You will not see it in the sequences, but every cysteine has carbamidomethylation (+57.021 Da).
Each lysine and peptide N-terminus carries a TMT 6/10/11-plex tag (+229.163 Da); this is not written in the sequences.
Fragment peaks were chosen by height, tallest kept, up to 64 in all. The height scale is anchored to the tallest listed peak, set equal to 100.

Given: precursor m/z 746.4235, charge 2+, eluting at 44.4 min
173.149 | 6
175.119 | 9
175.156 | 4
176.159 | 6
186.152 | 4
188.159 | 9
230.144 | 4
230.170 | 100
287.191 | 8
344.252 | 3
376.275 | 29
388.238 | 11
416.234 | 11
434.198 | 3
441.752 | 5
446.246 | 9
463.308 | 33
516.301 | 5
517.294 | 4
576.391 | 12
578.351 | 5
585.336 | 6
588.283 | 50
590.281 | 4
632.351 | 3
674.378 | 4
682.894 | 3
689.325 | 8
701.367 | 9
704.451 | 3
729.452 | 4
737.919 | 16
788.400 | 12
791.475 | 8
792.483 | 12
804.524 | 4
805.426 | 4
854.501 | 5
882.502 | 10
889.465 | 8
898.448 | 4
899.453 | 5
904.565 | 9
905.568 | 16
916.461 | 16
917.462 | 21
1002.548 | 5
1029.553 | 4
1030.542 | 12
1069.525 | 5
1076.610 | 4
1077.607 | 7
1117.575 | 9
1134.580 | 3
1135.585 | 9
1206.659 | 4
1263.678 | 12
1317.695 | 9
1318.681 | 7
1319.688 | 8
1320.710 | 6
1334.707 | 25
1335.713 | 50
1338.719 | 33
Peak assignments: {"376.275": "y_1+", "463.308": "y_2+", "576.391": "y_3+", "704.451": "y_4+", "791.475": "y_5+", "904.565": "y_6+", "1076.610": "y_8+", "287.191": "b_1+", "416.234": "b_2+", "588.283": "b_4+", "701.367": "b_5+", "788.400": "b_6+", "916.461": "b_7+", "898.448": "b_7-H2O+", "388.238": "a_2+", "737.919": "parent-NH3++", "230.170": "tag ion"}
Matches:
1) GEGDLSQLSK - confident
Calculated monoisotopic mass: 1490.8346 Da
Share of listed intensity explained: 46%
Neutral mass: 1490.832 Da

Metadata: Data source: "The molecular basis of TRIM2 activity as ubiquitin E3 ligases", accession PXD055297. Species in the dataset: Homo sapiens and Mus musculus. Conditions of this sample: method: TMT isobaric labelling, high pH reversed-phase fractionation, nanoLC-MS/MS DDA; fraction: fraction 10. Digested with trypsin. How were the ions fragmented? By HCD.